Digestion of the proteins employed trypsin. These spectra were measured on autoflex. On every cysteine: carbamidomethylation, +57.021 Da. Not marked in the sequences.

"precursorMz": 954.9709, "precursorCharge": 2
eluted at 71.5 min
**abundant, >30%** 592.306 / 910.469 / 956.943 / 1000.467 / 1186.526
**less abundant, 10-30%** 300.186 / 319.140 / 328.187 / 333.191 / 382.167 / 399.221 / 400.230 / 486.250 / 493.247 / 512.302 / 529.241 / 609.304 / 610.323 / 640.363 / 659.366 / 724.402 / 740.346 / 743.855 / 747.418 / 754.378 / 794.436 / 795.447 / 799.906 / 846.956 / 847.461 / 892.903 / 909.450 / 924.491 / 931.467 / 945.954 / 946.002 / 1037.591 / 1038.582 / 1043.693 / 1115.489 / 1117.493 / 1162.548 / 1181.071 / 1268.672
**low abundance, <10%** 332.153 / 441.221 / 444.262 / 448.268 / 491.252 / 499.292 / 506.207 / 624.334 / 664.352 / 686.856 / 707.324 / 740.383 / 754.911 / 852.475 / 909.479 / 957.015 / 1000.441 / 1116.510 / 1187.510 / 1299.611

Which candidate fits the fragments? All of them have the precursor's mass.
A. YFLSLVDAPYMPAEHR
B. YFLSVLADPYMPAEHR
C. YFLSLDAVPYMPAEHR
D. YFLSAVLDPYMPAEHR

The answer is YFLSVLADPYMPAEHR, option B. Matched ions (b and y): 8 for A, 11 for B, 7 for C and 8 for D.

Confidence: 0.99
Fragment matches:
| m/z | ion |
|---|---|
| 1000.467 | y8 |
| 592.306 | b5-18 |
| 1186.526 | y10 |
| 609.304 | y5 |
| 610.323 | b5 |
| 1115.489 | y9 |
| 740.346 | y6 |
| 799.906 | y14^2 |
| 794.436 | b7 |
| 493.247 | b4-18 |
| 945.954 | precursor-18^2 |
| 441.221 | y3 |
| 1299.611 | y11 |
| 909.479 | b8 |
Likely co-fragmented peptide: DVLAQITELHQNLDGLK (2+, m/z 954.01): b3 328.187, b4 399.221, b6 640.363, y6 659.366, y8 924.491